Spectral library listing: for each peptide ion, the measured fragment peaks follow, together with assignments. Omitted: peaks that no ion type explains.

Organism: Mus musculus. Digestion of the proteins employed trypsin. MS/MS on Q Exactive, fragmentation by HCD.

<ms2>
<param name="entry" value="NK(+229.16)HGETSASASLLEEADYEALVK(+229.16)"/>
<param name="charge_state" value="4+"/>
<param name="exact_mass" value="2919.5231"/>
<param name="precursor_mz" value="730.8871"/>
<mzs>102.055 110.072 136.076 230.170 241.082 243.134 251.102 259.092 265.118 279.097 293.113 376.275 398.219 448.743 472.308 475.344 483.253 492.259 518.772 527.777 562.288 571.294 588.428 597.806 606.812 609.366 641.322 650.327 659.464 697.864 706.870 763.412 788.507 827.932</mzs>
<intensities>7 4 59 27 10 12 15 7 5 5 11 100 6 7 15 85 8 5 14 13 19 12 27 19 16 5 82 31 24 38 16 9 6 6</intensities>
<label>"E immonium" "H immonium" "Y immonium" "intact tag" "internal EE-18" "internal LE" "internal DY-28" "internal EE" "internal YE-28" "internal DY" "internal YE" "y1" "b5(2+)" "b6(2+)" "b2" "y2" "b7-18(2+)" "b7(2+)" "b8-18(2+)" "b8(2+)" "b9-18(2+)" "b9(2+)" "y3" "b10-18(2+)" "b10(2+)" "b3" "b11-18(2+)" "b11(2+)" "y4" "b12-18(2+)" "b12(2+)" "b13(2+)" "y5" "b14(2+)"</label>
</ms2>
Certainty: firm

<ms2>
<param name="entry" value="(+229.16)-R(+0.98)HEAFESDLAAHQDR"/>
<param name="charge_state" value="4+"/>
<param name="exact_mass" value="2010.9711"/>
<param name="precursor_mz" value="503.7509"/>
<mzs>102.055 110.072 120.081 175.119 230.170 262.661 278.135 327.182 354.187 362.700 418.204 507.287 524.315 555.263 626.301 697.337</mzs>
<intensities>40 100 98 69 27 22 29 46 24 31 36 20 25 37 45 34</intensities>
<label>"E immonium" "H immonium" "F immonium" "y1" "intact tag" "b2(2+)" "y4(2+)" "b3(2+)" "b4-17(2+)" "b4(2+)" "y3" "b2-17" "b2" "y4" "y5" "y6"</label>
</ms2>
Certainty: good

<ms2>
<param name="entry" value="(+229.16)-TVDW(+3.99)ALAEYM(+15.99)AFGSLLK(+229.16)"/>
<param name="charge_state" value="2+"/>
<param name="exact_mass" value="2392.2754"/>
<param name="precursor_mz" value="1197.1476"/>
<mzs>120.081 136.076 230.171 303.223 331.218 376.276 402.292 412.277 430.287 489.361 545.314 602.443 689.478 735.388 746.498 778.430 806.426 891.515 893.568 919.509 964.607 990.546 1047.643 1119.590 1165.146 1165.650 1210.709 1410.780</mzs>
<intensities>6 7 97 22 59 79 14 7 29 32 100 20 10 54 21 11 54 6 17 29 16 22 14 17 8 15 8 8</intensities>
<label>"F immonium" "Y immonium" "intact tag" "a1" "b1" "y1" "a2" "b2-18" "b2" "y2" "b3" "y3" "y4" "b4" "y5" "a5" "b5" "a6" "y6" "b6" "y7" "b7" "y8-64" "b8" "precursor-64(2+)" "precursor-64(2+) M+1" "y9-64" "y11-64"</label>
</ms2>
Certainty: good